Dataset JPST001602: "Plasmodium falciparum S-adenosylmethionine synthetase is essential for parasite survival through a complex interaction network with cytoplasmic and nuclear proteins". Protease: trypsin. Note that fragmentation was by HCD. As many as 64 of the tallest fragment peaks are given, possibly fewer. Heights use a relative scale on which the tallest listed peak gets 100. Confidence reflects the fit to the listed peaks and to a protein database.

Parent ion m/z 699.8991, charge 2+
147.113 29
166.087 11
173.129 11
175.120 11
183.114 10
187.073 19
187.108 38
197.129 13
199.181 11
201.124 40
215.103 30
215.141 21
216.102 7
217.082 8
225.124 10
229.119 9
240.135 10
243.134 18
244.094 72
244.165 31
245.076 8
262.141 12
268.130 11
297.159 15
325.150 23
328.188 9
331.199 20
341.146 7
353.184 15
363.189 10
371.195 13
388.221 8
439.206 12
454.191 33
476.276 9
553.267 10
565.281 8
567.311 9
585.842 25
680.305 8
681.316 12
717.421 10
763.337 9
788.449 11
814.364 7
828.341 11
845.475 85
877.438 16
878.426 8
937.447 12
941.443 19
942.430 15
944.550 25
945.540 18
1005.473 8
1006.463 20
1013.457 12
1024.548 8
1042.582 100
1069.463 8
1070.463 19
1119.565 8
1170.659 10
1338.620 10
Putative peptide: DIKPENILLTDK [almost certain, 99%]
Calculated monoisotopic mass: 1397.7766 Da | Precursor mass error: +5.0 ppm | Cleavages seen: 6 of 11
Ion assignments: 147.113 is y1; 201.124 is a2; 229.119 is b2; 262.141 is y2; 341.146 is internal PEN; 363.189 is y3; 476.276 is y4; 585.842 is y10++; 1042.582 is y9